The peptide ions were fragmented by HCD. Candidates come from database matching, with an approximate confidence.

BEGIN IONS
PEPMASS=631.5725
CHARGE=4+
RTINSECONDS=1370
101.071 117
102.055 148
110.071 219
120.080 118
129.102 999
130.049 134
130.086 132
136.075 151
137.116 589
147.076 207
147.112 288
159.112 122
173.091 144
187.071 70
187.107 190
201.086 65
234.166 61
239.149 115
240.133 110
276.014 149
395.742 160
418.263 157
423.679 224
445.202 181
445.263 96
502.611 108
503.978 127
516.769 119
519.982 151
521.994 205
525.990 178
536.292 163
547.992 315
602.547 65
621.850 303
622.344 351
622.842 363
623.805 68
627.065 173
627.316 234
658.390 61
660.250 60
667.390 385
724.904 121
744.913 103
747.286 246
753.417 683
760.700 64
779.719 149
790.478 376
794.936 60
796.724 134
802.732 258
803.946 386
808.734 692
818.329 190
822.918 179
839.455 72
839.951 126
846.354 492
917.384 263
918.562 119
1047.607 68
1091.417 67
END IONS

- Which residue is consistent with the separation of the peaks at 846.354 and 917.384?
  The interval measures 71.030 and matches alanine (A), residue mass 71.037.

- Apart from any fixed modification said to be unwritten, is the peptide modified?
  Modifications to report: none.

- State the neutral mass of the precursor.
  2522.261 Da; that is (m/z − 1.00728) times 4.

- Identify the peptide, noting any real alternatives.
  1. VSDREGSDATGDGTKEKPFKTGLK: 99%

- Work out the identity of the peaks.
  y1-H2O: 129.10
y23^3: 808.73
y14^2: 753.42
b8: 846.35
y15^2: 803.95
y12^2: 667.39
y7: 790.48
y1: 147.11
b9: 917.38
p-NH3^4: 627.32
b8^2: 423.68
b2: 187.11
p-H2O^4: 627.07
y15^3: 536.29
y7^2: 395.74
y4: 418.26
y22^3: 779.72
imm. E: 102.06
internal AT: 173.09
y1-NH3: 130.09
y16^2 13C: 839.95
y3^2: 159.11
y13^2: 724.90
y8: 918.56
imm. F: 120.08
y14^3: 502.61
y12^3: 445.26
y16^2: 839.46
internal EG: 187.07
y9: 1047.61
y12-H2O^2: 658.39
y15-H2O^2: 794.94

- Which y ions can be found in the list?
  y1, y3, y4, y7, y8, y9, y12, y13, y14, y15, y16, y22 and y23.

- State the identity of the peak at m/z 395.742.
  The annotation at m/z 395.742 is y7^2, which stands for the last 7 residues (PFKTGLK), charge 2+.

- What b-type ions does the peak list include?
  b2, b8 and b9.